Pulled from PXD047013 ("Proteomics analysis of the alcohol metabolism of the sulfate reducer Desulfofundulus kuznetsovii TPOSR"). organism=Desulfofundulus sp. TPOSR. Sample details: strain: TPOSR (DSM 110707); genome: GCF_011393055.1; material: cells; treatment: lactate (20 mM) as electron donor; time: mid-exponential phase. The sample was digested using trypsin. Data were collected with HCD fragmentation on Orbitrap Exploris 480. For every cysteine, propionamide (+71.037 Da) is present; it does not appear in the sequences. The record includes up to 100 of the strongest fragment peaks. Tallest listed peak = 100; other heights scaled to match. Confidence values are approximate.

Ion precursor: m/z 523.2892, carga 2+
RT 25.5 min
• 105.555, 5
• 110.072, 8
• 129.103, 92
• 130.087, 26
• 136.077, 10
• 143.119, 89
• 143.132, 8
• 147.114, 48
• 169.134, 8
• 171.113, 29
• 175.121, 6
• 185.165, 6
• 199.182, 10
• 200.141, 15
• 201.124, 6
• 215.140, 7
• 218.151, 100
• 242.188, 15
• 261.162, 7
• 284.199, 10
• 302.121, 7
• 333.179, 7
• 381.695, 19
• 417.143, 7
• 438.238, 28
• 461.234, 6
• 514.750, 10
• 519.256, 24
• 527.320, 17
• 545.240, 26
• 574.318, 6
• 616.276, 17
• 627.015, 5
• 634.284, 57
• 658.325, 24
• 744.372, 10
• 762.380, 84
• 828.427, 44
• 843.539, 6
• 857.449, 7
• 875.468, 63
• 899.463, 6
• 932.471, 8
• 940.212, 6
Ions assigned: 129.10 y1-H2O, 130.09 y1-NH3, 143.12 a2, 147.11 y1, 171.11 b2, 200.14 y2-H2O, 201.12 y2-NH3, 218.15 y2, 242.19 int. IK, 284.20 b3, 333.18 y3, 381.70 y6(2+), 417.14 int. DWD, 438.24 y7(2+), 519.26 y4, 527.32 b5, 545.24 int. KDWD, 616.28 y5-H2O, 634.28 y5, 744.37 y6-H2O, 762.38 y6, 828.43 b7, 857.45 y7-H2O, 875.47 y7, 899.46 b8
Interpretation: GIIKDWDAK
Est. probability: 99%
Calculated monoisotopic mass: 1044.5604 Da
Precursor error: +3.3 ppm
Peptide ends: one end was not made by the enzyme